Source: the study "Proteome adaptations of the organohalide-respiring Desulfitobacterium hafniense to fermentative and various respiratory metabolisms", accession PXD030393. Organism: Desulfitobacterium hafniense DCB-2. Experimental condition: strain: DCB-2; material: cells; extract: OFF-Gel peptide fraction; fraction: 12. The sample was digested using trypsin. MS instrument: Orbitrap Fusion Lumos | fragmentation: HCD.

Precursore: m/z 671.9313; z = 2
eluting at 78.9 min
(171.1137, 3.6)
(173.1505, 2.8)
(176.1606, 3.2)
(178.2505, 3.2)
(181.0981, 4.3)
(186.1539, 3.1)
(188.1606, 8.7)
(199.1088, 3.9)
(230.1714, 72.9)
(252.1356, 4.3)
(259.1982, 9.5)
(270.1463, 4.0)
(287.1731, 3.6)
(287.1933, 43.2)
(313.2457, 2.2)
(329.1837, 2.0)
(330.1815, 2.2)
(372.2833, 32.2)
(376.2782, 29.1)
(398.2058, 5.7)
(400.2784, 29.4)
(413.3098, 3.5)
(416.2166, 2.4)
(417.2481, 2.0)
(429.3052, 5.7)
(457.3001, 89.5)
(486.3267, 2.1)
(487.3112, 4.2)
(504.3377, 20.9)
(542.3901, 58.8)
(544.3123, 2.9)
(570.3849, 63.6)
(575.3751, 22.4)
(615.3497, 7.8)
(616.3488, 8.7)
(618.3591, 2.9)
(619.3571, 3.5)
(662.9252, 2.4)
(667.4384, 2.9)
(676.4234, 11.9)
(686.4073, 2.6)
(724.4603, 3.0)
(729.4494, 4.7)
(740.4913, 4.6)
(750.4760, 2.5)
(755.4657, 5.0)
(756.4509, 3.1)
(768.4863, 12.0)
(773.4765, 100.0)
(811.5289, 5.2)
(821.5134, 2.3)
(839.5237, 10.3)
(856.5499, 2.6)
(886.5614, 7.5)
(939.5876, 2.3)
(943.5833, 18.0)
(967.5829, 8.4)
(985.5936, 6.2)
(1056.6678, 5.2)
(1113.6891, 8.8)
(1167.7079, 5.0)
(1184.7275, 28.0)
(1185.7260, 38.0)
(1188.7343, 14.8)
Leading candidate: [+229.1629]-GIGLPTAQK[+229.1629]
Certainty: near certain
Elemental formula: C55[13C]8H109N13[15N]2O16 | Calculated monoisotopic mass: 1341.8386 Da | Precursor mass error: +7.0 ppm | Intensity explained: 80% | Source protein: Small ribosomal subunit protein uS13 (rpsM, B8G1Z1) | Observed mass: 1341.848 Da | Residues the ladder does not order: none
Fragment matches: int IG 171.1137; int PT-H2O 181.0981; int PT 199.1088; cleaved tag 230.1714; int PTA-H2O 252.1356; a1 259.1982; int PTA 270.1463; b1 287.1933; a2 372.2833; y1 376.2782; int PTAQ 398.2058; b2 400.2784; a3 429.3052; b3 457.3001; y2-H2O 486.3267; y2-NH3 487.3112; y2 504.3377; a4 542.3901; b4 570.3849; y3 575.3751; p-H2O 2+ 662.9252; b5 667.4384; y4 676.4234; a6 740.4913; b6-H2O 750.4760; y5-H2O 755.4657; y5-NH3 756.4509; b6 768.4863; y5 773.4765; a7 811.5289; b7-H2O 821.5134; b7 839.5237; y6 886.5614; a8 939.5876; y7 943.5833; b8 967.5829; y8 1056.6678